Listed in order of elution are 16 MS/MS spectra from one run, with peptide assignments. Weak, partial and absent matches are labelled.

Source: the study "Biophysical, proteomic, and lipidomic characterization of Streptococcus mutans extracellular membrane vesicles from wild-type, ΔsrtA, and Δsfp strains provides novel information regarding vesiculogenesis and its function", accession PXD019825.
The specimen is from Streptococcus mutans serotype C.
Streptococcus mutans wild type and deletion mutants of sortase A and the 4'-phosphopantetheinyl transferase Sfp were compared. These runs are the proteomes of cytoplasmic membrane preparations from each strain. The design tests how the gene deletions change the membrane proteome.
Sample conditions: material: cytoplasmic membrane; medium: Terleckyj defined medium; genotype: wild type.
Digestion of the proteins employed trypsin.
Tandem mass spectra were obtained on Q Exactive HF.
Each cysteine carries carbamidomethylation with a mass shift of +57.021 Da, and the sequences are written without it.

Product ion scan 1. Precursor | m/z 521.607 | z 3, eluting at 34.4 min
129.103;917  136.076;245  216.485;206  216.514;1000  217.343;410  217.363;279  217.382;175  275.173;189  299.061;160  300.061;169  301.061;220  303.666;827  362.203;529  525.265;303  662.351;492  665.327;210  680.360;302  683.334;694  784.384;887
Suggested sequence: SKYSLTVTGTYSQK
ID confidence: 90%
Next best: n/a
Fragment annotation:
y1-H2O 129.103
Y immonium 136.076
y2 275.173
y3 362.203
y4 525.265
b6-H2O 662.351
y6-H2O 665.327
b6 680.360
y6 683.334
y7 784.384

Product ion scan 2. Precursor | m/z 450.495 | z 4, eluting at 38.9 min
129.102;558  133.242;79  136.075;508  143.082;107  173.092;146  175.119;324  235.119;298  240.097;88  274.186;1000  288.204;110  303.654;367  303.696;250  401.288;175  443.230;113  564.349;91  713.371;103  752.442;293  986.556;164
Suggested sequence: ATAAEQAAVPHHLIDVR
ID confidence: 90%
Next best: n/a
Fragment annotation:
internal AA 143.082
b2 173.092
y1 175.119
internal PH 235.119
y2 274.186
internal PHHLID 713.371
y6 752.442
y8 986.556

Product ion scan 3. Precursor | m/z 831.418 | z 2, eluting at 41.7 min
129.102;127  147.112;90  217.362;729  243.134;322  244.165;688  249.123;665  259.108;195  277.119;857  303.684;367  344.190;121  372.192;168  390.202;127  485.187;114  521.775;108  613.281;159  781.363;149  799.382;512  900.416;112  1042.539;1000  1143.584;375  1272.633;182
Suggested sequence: EFLETPEEEKSVPK
ID confidence: 90%
Next best: n/a
Fragment annotation:
y1-H2O 129.102
y1 147.112
internal LE 243.134
y2 244.165
a2 249.123
b2-H2O 259.108
b2 277.119
b3-H2O 372.192
b3 390.202
internal PEEE 485.187
y9++ 521.775
internal PEEEK 613.281
y9 1042.539
y10 1143.584
y11 1272.633

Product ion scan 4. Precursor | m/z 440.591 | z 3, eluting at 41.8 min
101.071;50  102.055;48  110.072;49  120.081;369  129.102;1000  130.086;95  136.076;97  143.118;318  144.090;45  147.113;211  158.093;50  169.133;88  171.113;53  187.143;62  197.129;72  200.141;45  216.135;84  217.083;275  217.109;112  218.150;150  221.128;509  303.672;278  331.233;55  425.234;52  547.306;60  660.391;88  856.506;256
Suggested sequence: TFSKPVIDTLAK
ID confidence: 99%
Next best: n/a
Fragment annotation:
F immonium 120.081
y1-H2O 129.102
y1-NH3 130.086
y1 147.113
y2-H2O 200.141
y2 218.150
a2 221.128
y3 331.233
y5 547.306
y6 660.391
y8 856.506

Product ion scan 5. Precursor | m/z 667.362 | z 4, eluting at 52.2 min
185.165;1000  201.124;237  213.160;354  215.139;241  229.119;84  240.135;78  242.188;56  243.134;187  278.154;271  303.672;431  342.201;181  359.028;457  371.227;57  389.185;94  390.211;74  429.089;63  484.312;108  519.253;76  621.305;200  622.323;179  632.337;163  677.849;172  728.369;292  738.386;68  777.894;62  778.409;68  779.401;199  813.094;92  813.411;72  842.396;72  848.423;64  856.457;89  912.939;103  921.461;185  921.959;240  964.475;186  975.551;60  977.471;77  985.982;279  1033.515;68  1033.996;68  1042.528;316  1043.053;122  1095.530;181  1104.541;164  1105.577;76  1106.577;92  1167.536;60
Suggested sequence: VIEIKIEGTEVTLHRPNDSKEMK
ID confidence: 99%
Next best: n/a
Fragment annotation:
a2 185.165
internal VT 201.124
b2 213.160
internal TL 215.139
internal EV 229.119
internal IK 242.188
internal IE 243.134
y2 278.154
b3 342.201
internal EIK 371.227
y3-H2O 389.185
internal IEIK 484.312
y10++ 621.305
y5 622.323
y11++ 677.849
y12++ 728.369
y13++ 777.894
y22+++ 856.457
y16-NH3++ 912.939
y16++ 921.461
y16++ isotope 921.959
y17-NH3++ 977.471
y17++ 985.982
y18-H2O++ 1033.515
y18-NH3++ 1033.996
y18++ 1042.528
y9 1104.541
y19++ 1106.577

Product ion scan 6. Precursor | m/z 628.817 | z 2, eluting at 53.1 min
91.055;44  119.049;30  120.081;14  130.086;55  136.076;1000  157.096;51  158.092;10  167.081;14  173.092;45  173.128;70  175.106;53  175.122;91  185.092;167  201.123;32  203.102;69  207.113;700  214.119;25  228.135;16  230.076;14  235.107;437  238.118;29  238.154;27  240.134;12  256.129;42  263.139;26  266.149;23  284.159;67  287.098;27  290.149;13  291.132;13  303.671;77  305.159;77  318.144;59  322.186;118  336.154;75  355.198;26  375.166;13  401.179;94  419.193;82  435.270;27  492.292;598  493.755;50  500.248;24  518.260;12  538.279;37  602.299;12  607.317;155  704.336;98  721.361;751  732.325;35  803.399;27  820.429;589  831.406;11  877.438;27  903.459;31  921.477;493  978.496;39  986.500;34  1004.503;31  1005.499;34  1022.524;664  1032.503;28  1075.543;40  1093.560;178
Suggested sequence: YATTVNDGIFR
ID confidence: 99%
Next best: n/a
Fragment annotation:
F immonium 120.081
Y immonium 136.076
y1-NH3 158.092
internal AT 173.092
internal TV-CO 173.128
internal TT-CO 175.106
internal TT-H2O 185.092
internal TV 201.123
internal TT 203.102
a2 207.113
internal VN 214.119
internal ND 230.076
b2 235.107
internal NDG 287.098
y2-NH3 305.159
b3-H2O 318.144
y2 322.186
b3 336.154
b4-H2O 419.193
y3 435.270
y4 492.292
b5-H2O 518.260
y10-H2O++ 538.279
y5 607.317
y6-NH3 704.336
y6 721.361
y7-NH3 803.399
y7 820.429
y8-H2O 903.459
y8 921.477
y9-NH3 1005.499
y9 1022.524
y10-H2O 1075.543
y10 1093.560

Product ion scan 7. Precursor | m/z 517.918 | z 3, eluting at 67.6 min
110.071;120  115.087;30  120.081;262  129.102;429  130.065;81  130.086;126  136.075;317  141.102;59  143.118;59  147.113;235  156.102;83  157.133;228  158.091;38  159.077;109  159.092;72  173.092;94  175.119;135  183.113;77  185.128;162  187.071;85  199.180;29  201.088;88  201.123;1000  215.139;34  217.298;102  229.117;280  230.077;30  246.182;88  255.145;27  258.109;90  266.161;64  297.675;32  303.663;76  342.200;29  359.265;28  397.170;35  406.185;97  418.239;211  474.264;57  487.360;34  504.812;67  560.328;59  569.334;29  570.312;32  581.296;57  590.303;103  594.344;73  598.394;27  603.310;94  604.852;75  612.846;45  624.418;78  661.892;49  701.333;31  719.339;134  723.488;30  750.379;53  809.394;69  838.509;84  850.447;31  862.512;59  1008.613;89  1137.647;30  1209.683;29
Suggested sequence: DAIDNLTNNYGVSR
ID confidence: 90%
Next best: n/a
Fragment annotation:
Y immonium 136.075
y1-NH3 158.091
a2 159.077
y1 175.119
b2 187.071
b4-H2O 397.170
y4 418.239
y5 581.296
y7 809.394
Probable second peptide in the scan: DIIAEGLDVHKLVK/3 at m/z 517.30, with y1 147.113, b2 229.117, y2 246.182, b3 342.200, y3 359.265, y4 487.360, y5 624.418, y6 723.488, y7 838.509

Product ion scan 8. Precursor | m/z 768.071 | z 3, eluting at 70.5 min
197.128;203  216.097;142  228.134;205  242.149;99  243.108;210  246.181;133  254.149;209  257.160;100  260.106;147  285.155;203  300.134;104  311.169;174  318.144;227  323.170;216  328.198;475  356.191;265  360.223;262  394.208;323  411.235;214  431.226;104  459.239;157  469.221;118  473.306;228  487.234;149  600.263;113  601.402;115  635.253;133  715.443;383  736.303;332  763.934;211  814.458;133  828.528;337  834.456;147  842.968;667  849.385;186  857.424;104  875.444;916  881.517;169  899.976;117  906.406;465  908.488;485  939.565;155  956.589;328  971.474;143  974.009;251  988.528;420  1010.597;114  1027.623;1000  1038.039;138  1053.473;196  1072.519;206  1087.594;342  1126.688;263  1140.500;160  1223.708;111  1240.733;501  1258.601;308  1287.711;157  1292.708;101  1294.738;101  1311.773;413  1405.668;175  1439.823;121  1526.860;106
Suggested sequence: GGLGAMMGTSQANVAQINKLNVK
ID confidence: 99%
Next best: n/a
Fragment annotation:
internal SQ 216.097
b3 228.134
internal QI 242.149
y2 246.181
a4 257.160
internal GAM 260.106
b4 285.155
a5 328.198
b5 356.191
y3 360.223
a6 459.239
b6-H2O 469.221
y4 473.306
b6 487.234
b7-H2O 600.263
y5 601.402
y6 715.443
y14++ 763.934
y15++ 814.458
y7 828.528
y16-NH3++ 834.456
y16++ 842.968
y17-NH3++ 899.976
y17++ 908.488
y8-NH3 939.565
y8 956.589
y18++ 974.009
y9-NH3 1010.597
y9 1027.623
y20++ 1038.039
y10 1126.688
y11-NH3 1223.708
y11 1240.733
y12-NH3 1294.738
y12 1311.773
y13 1439.823
y14 1526.860
Probable second peptide in the scan: FTSIVLPNSTSIEK/2 at m/z 768.42, with y8 875.444, y9 988.528, y10 1087.594, y12 1287.711

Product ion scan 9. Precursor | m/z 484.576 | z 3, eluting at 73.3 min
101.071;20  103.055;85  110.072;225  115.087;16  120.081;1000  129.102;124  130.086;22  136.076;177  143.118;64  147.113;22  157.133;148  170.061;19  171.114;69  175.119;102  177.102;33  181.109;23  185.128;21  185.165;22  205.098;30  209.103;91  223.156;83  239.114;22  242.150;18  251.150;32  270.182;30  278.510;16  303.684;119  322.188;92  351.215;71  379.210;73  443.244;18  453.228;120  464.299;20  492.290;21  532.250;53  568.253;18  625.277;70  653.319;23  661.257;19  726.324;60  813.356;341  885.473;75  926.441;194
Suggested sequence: FGLAHISTGDMFR
ID confidence: 99%
Next best: n/a
Fragment annotation:
H immonium 110.072
F immonium 120.081
internal GL-CO 143.118
internal LA-CO 157.133
internal GL 171.114
y1 175.119
a2 177.102
internal AH-CO 181.109
internal LA 185.128
b2 205.098
internal AH 209.103
internal HI-CO 223.156
internal GLA 242.150
internal HI 251.150
y2 322.188
internal GLAH 379.210
y3 453.228
y9++ 532.250
y4 568.253
y5 625.277
y6 726.324
y7 813.356
y8 926.441

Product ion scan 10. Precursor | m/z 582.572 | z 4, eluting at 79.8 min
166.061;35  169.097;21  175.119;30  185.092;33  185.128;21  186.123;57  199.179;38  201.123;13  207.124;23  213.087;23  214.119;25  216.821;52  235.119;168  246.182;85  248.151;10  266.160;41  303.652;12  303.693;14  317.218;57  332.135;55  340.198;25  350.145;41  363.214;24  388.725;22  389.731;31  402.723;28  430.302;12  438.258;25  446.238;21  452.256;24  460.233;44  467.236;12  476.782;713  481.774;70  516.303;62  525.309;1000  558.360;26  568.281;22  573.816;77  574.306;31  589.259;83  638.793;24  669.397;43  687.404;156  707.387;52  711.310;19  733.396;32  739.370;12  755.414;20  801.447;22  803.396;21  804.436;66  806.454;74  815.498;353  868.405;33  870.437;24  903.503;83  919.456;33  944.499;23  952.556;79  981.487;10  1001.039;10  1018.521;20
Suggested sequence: NVILAIESHKQLLEDNSYLK
ID confidence: 90%
Next best: n/a
Fragment annotation:
a2 186.123
b2 214.119
y6 739.370
y7 868.405
y16++ 944.499
y8 981.487
y17++ 1001.039

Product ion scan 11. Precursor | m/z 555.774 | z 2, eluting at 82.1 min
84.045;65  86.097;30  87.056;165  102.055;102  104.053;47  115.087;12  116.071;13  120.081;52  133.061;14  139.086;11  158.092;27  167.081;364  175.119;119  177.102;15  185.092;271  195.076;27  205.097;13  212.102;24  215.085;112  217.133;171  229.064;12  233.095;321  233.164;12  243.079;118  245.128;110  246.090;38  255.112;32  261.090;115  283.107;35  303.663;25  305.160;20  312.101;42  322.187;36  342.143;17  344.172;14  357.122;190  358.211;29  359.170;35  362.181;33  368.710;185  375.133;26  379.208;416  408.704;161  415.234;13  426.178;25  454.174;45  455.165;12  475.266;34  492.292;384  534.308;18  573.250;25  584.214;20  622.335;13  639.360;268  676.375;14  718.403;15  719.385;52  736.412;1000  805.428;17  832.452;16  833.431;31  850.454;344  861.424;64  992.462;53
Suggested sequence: EMNPFLGFR
ID confidence: 99%
Next best: n/a
Fragment annotation:
E-H2O immonium 84.045
L/I immonium 86.097
N immonium 87.056
a1 102.055
M immonium 104.053
F immonium 120.081
y1-NH3 158.092
y1 175.119
internal GF-CO 177.102
internal GF 205.097
internal NP 212.102
internal PF-CO 217.133
a2 233.095
b2-H2O 243.079
internal PF 245.128
internal MN 246.090
b2 261.090
y2-NH3 305.160
y2 322.187
b3-H2O 357.122
internal PFL 358.211
internal NPF 359.170
y3-NH3 362.181
y6++ 368.710
b3 375.133
y3 379.208
internal PFLG 415.234
b4-H2O 454.174
y4-NH3 475.266
y4 492.292
y5-NH3 622.335
y5 639.360
y6-NH3 719.385
y6 736.412
y7-NH3 833.431
y7 850.454

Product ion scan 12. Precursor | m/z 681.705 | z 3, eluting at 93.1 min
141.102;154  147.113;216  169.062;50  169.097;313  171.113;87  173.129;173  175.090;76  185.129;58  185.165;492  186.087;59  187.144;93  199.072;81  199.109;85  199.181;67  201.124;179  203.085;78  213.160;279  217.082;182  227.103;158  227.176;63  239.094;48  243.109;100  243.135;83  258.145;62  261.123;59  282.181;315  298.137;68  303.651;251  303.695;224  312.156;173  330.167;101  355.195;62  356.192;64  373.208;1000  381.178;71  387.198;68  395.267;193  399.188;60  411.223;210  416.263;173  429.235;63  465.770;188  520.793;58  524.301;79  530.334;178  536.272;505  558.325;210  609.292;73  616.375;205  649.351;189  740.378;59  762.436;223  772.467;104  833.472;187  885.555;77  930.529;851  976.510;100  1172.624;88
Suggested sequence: VIESLSELGGQPAILYPEK
ID confidence: 99%
Next best: n/a
Fragment annotation:
internal PA-CO 141.102
y1 147.113
internal PA 169.097
internal LG 171.113
internal SL-CO 173.129
internal AI 185.129
a2 185.165
internal GQ 186.087
internal ES-H2O 199.072
internal PE-CO 199.109
internal IL-CO 199.181
internal SL 201.124
b2 213.160
internal ES 217.082
internal PE 227.103
internal IL 227.176
internal GGQ 243.109
internal IE 243.135
y2-H2O 258.145
internal YP 261.123
internal PAI 282.181
internal IES-H2O 312.156
internal IES 330.167
y3-H2O 355.195
internal LGGQ 356.192
y3 373.208
internal PAIL 395.267
b4-H2O 411.223
b4 429.235
y8++ 465.770
y9-H2O++ 520.793
b5-H2O 524.301
y4 536.272
internal PAILY 558.325
y5 649.351
b7-H2O 740.378
y6 762.436
y7 833.472
y8 930.529
y11 1172.624

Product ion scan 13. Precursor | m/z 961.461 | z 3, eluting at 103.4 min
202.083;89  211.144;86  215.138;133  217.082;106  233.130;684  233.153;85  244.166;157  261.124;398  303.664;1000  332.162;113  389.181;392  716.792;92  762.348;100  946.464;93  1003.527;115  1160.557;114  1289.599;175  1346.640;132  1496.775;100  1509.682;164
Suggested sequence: M(ox)IAGLEDITEGNLYIDDKLMNDASPK
ID confidence: 90%
Next best: n/a
Fragment annotation:
internal IT 215.138
a2 233.130
y2 244.166
b2 261.124
b3 332.162
b4 389.181
y7 762.348
y9 1003.527
y12 1346.640

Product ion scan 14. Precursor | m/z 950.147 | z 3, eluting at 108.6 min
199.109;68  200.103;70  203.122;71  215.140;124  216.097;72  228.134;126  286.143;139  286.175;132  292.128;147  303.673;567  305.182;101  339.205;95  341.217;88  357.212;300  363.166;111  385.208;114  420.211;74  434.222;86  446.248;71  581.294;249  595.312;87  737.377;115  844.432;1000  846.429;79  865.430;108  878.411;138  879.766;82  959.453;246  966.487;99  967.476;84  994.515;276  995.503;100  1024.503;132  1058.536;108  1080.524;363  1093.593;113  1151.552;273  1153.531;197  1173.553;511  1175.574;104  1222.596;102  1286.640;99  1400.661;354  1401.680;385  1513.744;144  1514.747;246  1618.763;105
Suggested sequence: VLGSWVDLREGDSFGHVYQAVIDASK
ID confidence: 60%
Next best: anything else (prob. 40%)
Fragment annotation:
y3 305.182
b4-H2O 339.205
b4 357.212
y4 420.211
b16++ 878.411
y9 994.515
y10 1093.593
b15 1618.763

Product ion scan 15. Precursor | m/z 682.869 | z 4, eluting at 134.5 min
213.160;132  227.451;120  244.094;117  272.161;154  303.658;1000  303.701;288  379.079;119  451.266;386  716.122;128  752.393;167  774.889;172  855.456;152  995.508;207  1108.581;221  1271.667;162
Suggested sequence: ISALVQNEVILNYYIDKVSDLYR
ID confidence: 90%
Next best: n/a
Fragment annotation:
internal LV 213.160
internal NE 244.094
b3 272.161
y3 451.266
y6 752.393
y12++ 774.889
b8 855.456
y8 995.508
y9 1108.581
y10 1271.667

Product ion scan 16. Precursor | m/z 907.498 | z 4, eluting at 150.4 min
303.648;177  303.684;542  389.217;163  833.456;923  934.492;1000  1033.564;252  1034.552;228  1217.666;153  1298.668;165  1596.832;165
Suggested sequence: LDGATGSAIVVTMEGTRPILAEVQALVTPTVFGNAK
ID confidence: 60%
Next best: anything else (prob. 40%)
Fragment annotation:
y4 389.217
y8 833.456
y9 934.492
y10 1033.564
y12 1217.666